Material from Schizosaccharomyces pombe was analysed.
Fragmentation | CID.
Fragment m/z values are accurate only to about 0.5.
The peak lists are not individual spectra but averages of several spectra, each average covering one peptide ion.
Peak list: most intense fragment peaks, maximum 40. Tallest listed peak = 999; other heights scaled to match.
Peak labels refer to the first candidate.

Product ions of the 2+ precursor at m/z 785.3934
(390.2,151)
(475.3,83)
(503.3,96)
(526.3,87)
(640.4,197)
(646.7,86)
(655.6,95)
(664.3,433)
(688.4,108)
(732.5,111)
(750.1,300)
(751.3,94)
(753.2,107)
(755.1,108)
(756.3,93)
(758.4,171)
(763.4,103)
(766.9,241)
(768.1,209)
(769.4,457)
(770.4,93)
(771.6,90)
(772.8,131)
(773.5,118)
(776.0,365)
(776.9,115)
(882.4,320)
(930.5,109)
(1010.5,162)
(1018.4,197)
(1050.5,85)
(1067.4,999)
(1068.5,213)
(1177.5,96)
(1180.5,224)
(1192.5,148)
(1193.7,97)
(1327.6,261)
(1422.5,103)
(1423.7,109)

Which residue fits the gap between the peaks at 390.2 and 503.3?
Observed 113.1, residue mass 113.1, matched to leucine or isoleucine (L/I).

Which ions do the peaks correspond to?
mz,ion
526.3,y4
640.4,y5 +N
769.4,y6 +E
882.4,y7 +I
1010.5,y8 +Q
1067.4,y9 +G
1180.5,y10 +I
1327.6,y11 +F
664.3,y11^2
390.2,b3 +IEF
503.3,b4 +I
688.4,b6 +GQ
930.5,b8 +IE
1423.7,b12
1050.5,y9-NH3
475.3,a4
773.5,a7
776.0,precursor-H2O^2
770.4,y6 isotope
1068.5,y9 isotope

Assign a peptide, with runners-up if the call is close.
IEFIGQIENTYDK [0.99]

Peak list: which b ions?
b3, b4, b6, b8 and b12.

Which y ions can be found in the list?
y4, y5, y6, y7, y8, y9, y10 and y11.